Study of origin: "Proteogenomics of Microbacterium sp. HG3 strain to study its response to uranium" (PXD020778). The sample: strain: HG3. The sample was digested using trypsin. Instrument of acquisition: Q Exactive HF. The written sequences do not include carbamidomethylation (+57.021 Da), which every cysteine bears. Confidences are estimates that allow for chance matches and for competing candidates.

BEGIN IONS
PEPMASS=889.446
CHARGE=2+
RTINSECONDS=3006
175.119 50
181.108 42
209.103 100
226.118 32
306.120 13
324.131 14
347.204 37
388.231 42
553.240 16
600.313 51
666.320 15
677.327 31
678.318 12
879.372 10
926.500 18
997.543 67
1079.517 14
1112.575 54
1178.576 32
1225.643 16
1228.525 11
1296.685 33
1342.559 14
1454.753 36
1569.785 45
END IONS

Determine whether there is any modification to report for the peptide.
Modifications to report: none.

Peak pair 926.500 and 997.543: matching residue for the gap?
The separation is 71.043, consistent with alanine (A) at residue mass 71.037.

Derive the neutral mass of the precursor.
1776.877 Da, calculated as (m/z − 1.00728) × 2.

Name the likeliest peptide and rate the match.
HADGTAIDAGGLVPDVNR (99%)

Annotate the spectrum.
b2 209.103 | y10 997.543 | y11 1112.575 | y5 600.313 | y1 175.119 | y16 1569.785 | a2 181.108 | y3 388.231 | y15 1454.753 | y13 1296.685 | b13 1178.576 | y9 926.500 | y12 1225.643 | b6 553.240 | b7 666.320 | b12 1079.517 | b3 324.131 | b3-18 306.120

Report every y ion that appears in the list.
y1, y3, y5, y9, y10, y11, y12, y13, y15 and y16.

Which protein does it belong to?
SDR family NAD(P)-dependent oxidoreductase (PWF71_01715, A0AAJ5VBW4, Microbacterium maritypicum), residues 329 to 346 (not unique: other genes encoding it, 3).

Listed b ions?
b2, b3, b6, b7, b12 and b13.